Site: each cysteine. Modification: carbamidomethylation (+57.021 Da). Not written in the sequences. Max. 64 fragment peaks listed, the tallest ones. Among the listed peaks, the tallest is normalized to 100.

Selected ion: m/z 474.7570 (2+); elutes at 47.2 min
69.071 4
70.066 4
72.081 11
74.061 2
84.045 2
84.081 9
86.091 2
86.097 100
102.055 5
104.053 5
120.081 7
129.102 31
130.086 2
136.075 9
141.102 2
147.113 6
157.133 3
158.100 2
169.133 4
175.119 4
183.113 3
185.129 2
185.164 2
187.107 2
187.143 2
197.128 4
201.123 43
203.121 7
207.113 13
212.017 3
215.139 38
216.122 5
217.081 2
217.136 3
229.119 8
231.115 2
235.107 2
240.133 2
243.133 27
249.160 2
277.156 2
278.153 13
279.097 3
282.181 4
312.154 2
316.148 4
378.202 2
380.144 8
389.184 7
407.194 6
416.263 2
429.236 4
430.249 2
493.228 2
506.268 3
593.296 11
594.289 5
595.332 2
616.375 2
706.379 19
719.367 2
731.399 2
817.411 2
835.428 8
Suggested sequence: IELSVEMK
Confidence in the match: confident, 99%
PTMs: none
Formula: C41H73N9O14S
Calculated monoisotopic mass: 947.4998 Da
Precursor mass error: -0.3 ppm
Explained intensity: 74%
Organism: Mus musculus
Measured neutral mass: 947.499 Da
Order not fixed by the main ion series: none
Identified fragments:
69.071 4 ?
70.066 4 ?
72.081 11 imm(V)
74.061 2 ?
84.045 2 imm(E-H2O)
84.081 9 imm(K-NH3)
86.091 2 ?
86.097 100 imm(L/I)
102.055 5 imm(E)
104.053 5 imm(M)
120.081 7 ?
129.102 31 y1-H2O
130.086 2 y1-NH3
136.075 9 ?
141.102 2 ?
147.113 6 y1
157.133 3 ?
158.100 2 ?
169.133 4 ?
175.119 4 ?
183.113 3 LS-H2O internal
185.129 2 ?
185.164 2 ?
187.107 2 SV internal
187.143 2 ?
197.128 4 ?
201.123 43 LS internal
203.121 7 ?
207.113 13 ?
212.017 3 ?
215.139 38 a2
216.122 5 ?
217.081 2 ?
217.136 3 ?
229.119 8 VE internal
231.115 2 ?
235.107 2 ?
240.133 2 ?
243.133 27 b2
249.160 2 ?
277.156 2 ?
278.153 13 y2
279.097 3 ?
282.181 4 ?
312.154 2 ?
316.148 4 SVE internal
378.202 2 ?
380.144 8 ?
389.184 7 y3-H2O
407.194 6 y3
416.263 2 ?
429.236 4 ELSV internal
430.249 2 ?
493.228 2 ?
506.268 3 y4
593.296 11 y5
594.289 5 ?
595.332 2 ?
616.375 2 ?
706.379 19 y6
719.367 2 ?
731.399 2 ?
817.411 2 y7-H2O
835.428 8 y7

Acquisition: The sample is from Mus musculus. Protease used: trypsin. Measured on Q Exactive HF (HCD).